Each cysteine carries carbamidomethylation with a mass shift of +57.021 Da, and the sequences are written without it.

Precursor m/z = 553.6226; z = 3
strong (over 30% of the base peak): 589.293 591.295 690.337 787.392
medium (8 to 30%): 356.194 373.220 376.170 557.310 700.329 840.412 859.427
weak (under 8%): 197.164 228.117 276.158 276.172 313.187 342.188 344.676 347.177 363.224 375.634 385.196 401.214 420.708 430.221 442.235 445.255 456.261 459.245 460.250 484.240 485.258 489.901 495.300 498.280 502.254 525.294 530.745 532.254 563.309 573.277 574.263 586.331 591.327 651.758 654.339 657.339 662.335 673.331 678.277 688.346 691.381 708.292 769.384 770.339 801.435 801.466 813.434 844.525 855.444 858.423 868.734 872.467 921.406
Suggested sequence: SKPFMPIAPTSEPTR
Conf.: confident, 99%
Molecular formula: C74H119N19O22S
Calculated mass: 1657.8498 Da
Error: -2.3 ppm
Share of listed intensity explained: 66%
Backbone bonds with an ion: 11 of 14
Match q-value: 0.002
Measured neutral mass: 1657.846 Da
Fragment ions:
- y2+, 276.172
- b3+, 313.187
- b6++, 344.676
- y3-NH3+, 356.194
- y3+, 373.220
- internal PFM, 376.170
- y7-H2O++, 385.196
- b7++, 401.214
- y8-H2O++, 420.708
- b4+, 460.250
- b9++, 485.258
- y4+, 502.254
- b5-H2O+, 573.277
- b5-NH3+, 574.263
- y5+, 589.293
- b5+, 591.295
- internal PFMPIA, 657.339
- b6+, 688.346
- y6+, 690.337
- y7-H2O+, 769.384
- y7+, 787.392
- b7+, 801.435
- y8-H2O+, 840.412
- b8-NH3+, 855.444
- y8+, 858.423
- b8+, 872.467

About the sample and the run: Enzymatic digestion was performed using trypsin. MS instrument: timsTOF Pro.